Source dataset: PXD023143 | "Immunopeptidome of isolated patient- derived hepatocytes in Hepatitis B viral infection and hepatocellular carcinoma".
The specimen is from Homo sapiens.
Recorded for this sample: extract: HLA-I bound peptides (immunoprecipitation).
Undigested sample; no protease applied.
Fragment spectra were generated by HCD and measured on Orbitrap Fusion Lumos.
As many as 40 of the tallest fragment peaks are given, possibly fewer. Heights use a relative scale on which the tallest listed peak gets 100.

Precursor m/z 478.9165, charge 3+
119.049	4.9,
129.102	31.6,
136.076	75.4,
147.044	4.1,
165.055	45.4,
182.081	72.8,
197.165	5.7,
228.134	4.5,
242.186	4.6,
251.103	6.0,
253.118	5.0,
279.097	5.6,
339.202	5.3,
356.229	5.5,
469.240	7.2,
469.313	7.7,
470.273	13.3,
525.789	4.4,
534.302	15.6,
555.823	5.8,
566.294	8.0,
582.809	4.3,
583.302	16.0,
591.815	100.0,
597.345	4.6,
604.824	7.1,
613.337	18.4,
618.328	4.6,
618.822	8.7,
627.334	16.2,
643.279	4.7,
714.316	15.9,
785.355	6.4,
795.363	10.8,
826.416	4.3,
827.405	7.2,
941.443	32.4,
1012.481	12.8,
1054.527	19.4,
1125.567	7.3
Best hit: KLNIARNEQDAY 0.99
Modified residues: none | Intensity explained: 57% | Bonds covered: 7 of 11 | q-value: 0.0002 | Residues the ladder does not order: K1-L2, A5-E8
Fragment ions: imm Y (136.08), y1 (182.08), internal LN (228.13), b2 (242.19), y2 (253.12), b3-17 (339.20), b3 (356.23), b4 (469.31), b8(2+) (470.27), b9-17(2+) (525.79), b9(2+) (534.30), b10-18(2+) (582.81), b10-17(2+) (583.30), b10(2+) (591.82), b11-18(2+) (618.33), b11-17(2+) (618.82), b11(2+) (627.33)